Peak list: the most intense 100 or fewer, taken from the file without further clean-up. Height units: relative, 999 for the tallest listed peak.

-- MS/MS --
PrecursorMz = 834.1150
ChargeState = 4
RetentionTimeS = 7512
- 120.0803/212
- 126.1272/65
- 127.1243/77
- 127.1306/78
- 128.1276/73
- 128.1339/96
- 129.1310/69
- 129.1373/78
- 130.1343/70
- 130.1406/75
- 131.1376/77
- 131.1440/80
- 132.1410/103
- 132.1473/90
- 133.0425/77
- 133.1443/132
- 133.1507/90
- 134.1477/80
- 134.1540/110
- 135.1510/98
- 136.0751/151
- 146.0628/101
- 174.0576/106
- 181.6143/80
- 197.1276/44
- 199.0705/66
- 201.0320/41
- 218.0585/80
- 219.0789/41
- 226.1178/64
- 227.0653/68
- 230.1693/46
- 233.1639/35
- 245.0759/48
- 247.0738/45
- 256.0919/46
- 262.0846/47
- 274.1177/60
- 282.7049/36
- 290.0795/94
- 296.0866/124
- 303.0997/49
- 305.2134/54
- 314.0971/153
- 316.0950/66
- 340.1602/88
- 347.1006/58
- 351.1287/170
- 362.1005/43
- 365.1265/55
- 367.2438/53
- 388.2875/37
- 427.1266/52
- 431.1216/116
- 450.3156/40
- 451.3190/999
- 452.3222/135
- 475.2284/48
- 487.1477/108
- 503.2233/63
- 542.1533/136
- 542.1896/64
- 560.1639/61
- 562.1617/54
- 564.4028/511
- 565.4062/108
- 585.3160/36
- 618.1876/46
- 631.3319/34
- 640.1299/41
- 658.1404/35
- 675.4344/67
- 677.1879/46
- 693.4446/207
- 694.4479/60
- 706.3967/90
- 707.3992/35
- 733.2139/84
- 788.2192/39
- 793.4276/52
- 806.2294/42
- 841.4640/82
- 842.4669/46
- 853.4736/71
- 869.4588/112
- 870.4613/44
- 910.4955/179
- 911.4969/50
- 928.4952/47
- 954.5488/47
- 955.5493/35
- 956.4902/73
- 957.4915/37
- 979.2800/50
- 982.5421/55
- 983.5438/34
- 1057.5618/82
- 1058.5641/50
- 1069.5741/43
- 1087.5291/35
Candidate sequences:
* [+42.0106]-MEDS[+79.9663]MDMDMSPLRPQNYLFGC[+57.0215]ELK[+304.2071] (prob. 0.90)
* [+42.0106]-MEDSMDMDMS[+79.9663]PLRPQNYLFGC[+57.0215]ELK[+304.2071] (prob. 0.10)
These differ only in where the modification sits.
Mass error: +1.5 ppm | Share of listed intensity explained: 71% | From protein: Nucleophosmin (NPM1, P06748) | Protein positions: 1-24 | Protein's organism: Homo sapiens | Precursor neutral mass: 3332.431 Da | Order taken from the database: D3-L18
Peak labels (best match): imm(F) 120.08 | reporter ion 126.13 | reporter ion 127.12 | reporter ion 127.13 | reporter ion 128.13 | reporter ion 128.13 | reporter ion 129.13 | reporter ion 129.14 | reporter ion 130.13 | reporter ion 130.14 | reporter ion 131.14 | reporter ion 131.14 | reporter ion 132.14 | reporter ion 132.15 | imm(C(cam)) 133.04 | reporter ion 133.14 | reporter ion 133.15 | reporter ion 134.15 | reporter ion 134.15 | reporter ion 135.15 | imm(Y) 136.08 | a1 146.06 | b1 174.06 | int GC[+57.0215] 218.06 | int MS 219.08 | int PQ 226.12 | int ED-18 227.07 | int ED 245.08 | int MD 247.07 | int C[+57.0215]E-28 262.08 | y2^2 282.70 | int C[+57.0215]E 290.08 | b2 303.10 | cleaved tag 305.21 | int PQN 340.16 | int GC[+57.0215]E 347.10 | int DMD 362.10 | int FGC[+57.0215] 365.13 | int PLR 367.24 | y1 451.32 | y1 M+1 452.32 | b4-98 487.15 | int PQNY 503.22 | y2 564.40 | y2 M+1 565.41 | b5-98 618.19 | y3-18 675.43 | y3 693.44 | y3 M+1 694.45 | int PLRPQN 706.40 | int PLRPQN M+1 707.40 | b6-98 733.21 | y4 853.47 | y5 910.50 | y5 M+1 911.50 | b8-98 979.28 | y6 1057.56 | y6 M+1 1058.56

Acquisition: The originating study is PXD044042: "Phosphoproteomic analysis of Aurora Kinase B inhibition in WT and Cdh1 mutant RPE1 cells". The sample material stems from Homo sapiens. Digestion protease: trypsin. MS/MS on Orbitrap Eclipse, fragmentation by HCD.